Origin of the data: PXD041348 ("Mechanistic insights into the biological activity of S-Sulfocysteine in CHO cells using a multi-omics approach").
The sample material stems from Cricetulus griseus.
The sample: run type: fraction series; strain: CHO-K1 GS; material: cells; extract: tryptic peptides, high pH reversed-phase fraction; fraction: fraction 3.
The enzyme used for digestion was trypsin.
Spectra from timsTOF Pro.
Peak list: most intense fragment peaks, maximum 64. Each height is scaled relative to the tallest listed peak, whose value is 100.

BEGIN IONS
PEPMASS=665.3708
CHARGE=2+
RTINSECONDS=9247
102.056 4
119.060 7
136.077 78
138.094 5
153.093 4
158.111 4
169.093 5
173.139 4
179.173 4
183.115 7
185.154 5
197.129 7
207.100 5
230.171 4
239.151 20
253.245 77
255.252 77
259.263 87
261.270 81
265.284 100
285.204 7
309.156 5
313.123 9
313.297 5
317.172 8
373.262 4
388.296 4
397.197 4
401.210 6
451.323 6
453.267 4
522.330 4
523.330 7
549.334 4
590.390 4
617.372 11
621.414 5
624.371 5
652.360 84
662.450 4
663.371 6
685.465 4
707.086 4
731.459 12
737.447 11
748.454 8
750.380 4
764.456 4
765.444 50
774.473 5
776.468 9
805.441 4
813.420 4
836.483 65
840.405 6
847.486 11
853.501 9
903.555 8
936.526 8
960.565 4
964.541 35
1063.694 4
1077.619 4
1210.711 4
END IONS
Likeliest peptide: [+304.2071]-FAELAQIYA (95%)
Formula: C57[13C]7H97N11[15N]2O17
Error: -2.3 ppm
Matched intensity: 32%
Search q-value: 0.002
Source protein: Omega-amidase NIT2 (Nit2, A0A9J7GYQ6)
Residues: 178-186
Species: Cricetulus griseus
Order not shown by the fragments: F1-E3, Y8-A9
Interpreted peaks:
  652.360 b3
  765.444 b4
  836.483 b5
  964.541 b6
  1077.619 b7
  624.371 a3
  737.447 a4
  102.056 E immonium
  136.077 Y immonium